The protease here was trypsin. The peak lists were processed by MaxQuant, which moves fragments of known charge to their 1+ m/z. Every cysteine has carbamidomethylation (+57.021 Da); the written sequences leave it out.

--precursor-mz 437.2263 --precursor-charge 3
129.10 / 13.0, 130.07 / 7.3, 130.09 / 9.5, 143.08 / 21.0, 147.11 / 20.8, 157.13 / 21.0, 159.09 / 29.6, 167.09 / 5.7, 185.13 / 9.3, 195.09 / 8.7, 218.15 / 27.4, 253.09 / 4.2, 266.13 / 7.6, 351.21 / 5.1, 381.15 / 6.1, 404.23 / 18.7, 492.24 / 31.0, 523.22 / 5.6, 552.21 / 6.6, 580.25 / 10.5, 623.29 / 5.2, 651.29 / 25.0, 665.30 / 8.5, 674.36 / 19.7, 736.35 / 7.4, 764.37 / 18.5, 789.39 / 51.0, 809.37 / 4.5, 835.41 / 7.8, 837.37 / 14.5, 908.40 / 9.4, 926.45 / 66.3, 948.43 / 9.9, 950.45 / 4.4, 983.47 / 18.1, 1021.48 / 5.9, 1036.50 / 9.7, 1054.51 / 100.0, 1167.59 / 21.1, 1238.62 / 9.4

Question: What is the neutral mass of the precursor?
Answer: Using (m/z − 1.00728) × 3, the mass is 1308.657 Da.

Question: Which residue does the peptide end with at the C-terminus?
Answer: K, lysine.

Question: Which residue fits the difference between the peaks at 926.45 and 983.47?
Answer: The gap amounts to 57.02; the matching residue is glycine (G) at residue mass 57.02.

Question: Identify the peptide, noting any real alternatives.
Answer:
#1 AAIAGHDGNVWAK (prob. 0.99)

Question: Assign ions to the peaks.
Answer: 1054.51 is y10, 926.45 is y8, 789.39 is y7, 492.24 is y9++, 159.09 is immonium W, 218.15 is y2, 1167.59 is y11, 157.13 is internal-AI-CO, 143.08 is b2, 147.11 is y1, 674.36 is y6, 404.23 is y3, 983.47 is y9, 129.10 is y1-H2O, 1036.50 is y10-H2O, 130.09 is y1-NH3, 1238.62 is y12, 185.13 is internal-AI, 195.09 is internal-GH, 266.13 is internal-AGH, 381.15 is internal-AGHD, 167.09 is internal-GH-CO, 253.09 is internal-HD